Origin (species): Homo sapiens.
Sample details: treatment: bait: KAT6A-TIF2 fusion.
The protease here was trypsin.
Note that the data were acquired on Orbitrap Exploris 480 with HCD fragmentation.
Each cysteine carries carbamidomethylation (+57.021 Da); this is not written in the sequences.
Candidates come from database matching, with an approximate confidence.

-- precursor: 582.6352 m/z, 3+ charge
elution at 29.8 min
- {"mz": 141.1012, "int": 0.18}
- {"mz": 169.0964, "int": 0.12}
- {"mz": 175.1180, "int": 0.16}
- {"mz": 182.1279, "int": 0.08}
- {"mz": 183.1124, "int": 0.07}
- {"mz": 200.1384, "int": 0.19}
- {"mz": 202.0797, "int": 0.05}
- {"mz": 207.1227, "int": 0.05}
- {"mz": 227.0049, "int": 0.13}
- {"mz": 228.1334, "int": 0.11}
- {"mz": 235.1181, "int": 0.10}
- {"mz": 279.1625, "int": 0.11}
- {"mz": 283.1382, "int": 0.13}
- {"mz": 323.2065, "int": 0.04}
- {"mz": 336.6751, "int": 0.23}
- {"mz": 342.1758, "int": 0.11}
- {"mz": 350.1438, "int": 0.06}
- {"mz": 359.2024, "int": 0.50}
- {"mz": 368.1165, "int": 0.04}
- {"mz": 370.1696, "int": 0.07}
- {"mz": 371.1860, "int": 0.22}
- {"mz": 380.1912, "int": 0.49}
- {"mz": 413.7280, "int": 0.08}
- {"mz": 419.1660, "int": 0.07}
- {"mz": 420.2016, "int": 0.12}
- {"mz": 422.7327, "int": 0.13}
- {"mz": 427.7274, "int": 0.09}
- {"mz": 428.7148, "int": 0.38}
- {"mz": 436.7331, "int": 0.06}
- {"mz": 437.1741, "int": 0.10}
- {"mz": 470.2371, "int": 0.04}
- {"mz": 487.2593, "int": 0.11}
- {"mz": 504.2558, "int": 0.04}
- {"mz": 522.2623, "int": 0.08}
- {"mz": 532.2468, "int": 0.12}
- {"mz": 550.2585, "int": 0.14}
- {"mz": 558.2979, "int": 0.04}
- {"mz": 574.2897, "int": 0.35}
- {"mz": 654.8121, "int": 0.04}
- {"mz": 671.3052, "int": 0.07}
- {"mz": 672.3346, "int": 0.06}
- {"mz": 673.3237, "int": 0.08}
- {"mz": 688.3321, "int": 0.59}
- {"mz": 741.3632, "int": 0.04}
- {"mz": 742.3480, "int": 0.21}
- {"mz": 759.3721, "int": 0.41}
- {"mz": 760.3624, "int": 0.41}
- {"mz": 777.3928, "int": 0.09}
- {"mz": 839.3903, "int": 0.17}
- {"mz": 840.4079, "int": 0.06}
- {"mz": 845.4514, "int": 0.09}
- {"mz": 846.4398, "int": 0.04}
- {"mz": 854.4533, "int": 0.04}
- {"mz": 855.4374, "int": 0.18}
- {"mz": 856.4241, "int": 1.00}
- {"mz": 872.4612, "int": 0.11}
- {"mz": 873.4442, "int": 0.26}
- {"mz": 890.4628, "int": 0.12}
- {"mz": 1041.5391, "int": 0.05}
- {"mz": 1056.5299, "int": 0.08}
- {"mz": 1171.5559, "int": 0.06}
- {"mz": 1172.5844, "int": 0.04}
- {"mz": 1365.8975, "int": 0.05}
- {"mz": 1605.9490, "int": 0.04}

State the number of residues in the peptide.
16 residues in total.

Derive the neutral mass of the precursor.
A neutral mass of 1744.884 Da follows from (m/z − 1.00728) × 3.

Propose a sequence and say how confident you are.
QVLPHDSLPANSQPSR
Estimated confidence: 99%

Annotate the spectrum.
141.10 is int(PA-28) | 169.10 is int(PA) | 175.12 is y1 | 200.14 is a2 | 202.08 is int(NS) | 207.12 is int(PH-28) | 228.13 is b2 | 235.12 is int(PH) | 279.16 is b5-18(2+) | 283.14 is int(PAN) | 323.21 is b3-18 | 336.68 is b6-18(2+) | 342.18 is y3-17 | 350.14 is int(PHD) | 359.20 is y3 | 370.17 is int(PANS) | 371.19 is y7-18(2+) | 380.19 is y7(2+) | 420.20 is y8-17(2+) | 428.71 is y8(2+) | 436.73 is b8-18(2+) | 437.17 is int(PHDS) | 470.24 is y4-17 | 487.26 is y4 | 550.26 is int(PHDSL) | 558.30 is b5-17 | 574.29 is y5 | 654.81 is y12(2+) | 671.31 is y6-17 | 672.33 is b6-18 | 673.32 is b6-17 | 688.33 is y6 | 741.36 is y7-18 | 742.35 is y7-17 | 759.37 is y7 | 760.36 is b7-17 | 777.39 is b7 | 839.39 is y8-17 | 856.42 is y8 | 872.46 is b8-18 | 873.44 is b8-17 | 890.46 is b8 | 1041.54 is b10-17 | 1056.53 is y10 | 1171.56 is y11 | 1172.58 is b11

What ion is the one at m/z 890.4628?
At m/z 890.4628: b8, corresponding to the first 8 residues (QVLPHDSL), charge 1+.